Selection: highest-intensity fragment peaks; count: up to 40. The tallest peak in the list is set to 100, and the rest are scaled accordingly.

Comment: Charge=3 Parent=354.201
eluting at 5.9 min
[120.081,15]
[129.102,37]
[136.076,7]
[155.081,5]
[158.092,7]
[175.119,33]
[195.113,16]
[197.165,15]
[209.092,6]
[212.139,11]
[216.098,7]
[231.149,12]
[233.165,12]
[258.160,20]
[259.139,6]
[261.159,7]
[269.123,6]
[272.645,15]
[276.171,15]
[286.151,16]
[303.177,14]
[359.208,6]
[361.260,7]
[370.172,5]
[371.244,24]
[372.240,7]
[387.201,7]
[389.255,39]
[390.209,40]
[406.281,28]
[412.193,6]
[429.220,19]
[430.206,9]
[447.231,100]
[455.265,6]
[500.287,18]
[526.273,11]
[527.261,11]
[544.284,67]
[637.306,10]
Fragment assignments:
175.119: y1 +R
303.177: y2 +Q
390.209: y3 +S
447.231: y4 +G
544.284: y5 +P
272.645: y5²⁺
276.171: b2 +KF
389.255: b3 +L
158.092: y1-NH3
286.151: y2-NH3
429.220: y4-H2O
430.206: y4-NH3
526.273: y5-H2O
527.261: y5-NH3
258.160: b2-H2O
371.244: b3-H2O
500.287: b4-NH3
361.260: a3
155.081: internal-PG
216.098: internal-SQ
233.165: internal-FL-CO
261.159: internal-FL
370.172: internal-QPGS
120.081: Imm-F
Top candidate: KFLQPGSQR, 0.99
Formula: C47H77N15O13; Share of listed intensity explained: 73%; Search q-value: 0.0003; Precursor neutral mass: 1059.581 Da; Order taken from the database: K1-F2

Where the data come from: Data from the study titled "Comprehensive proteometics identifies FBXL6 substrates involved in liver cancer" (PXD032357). The sample originates from Mus musculus. Conditions of this sample: material: liver tissue; health: tumour-adjacent tissue. The sample was digested using trypsin. Spectra were acquired by HCD fragmentation; the instrument was Orbitrap Fusion.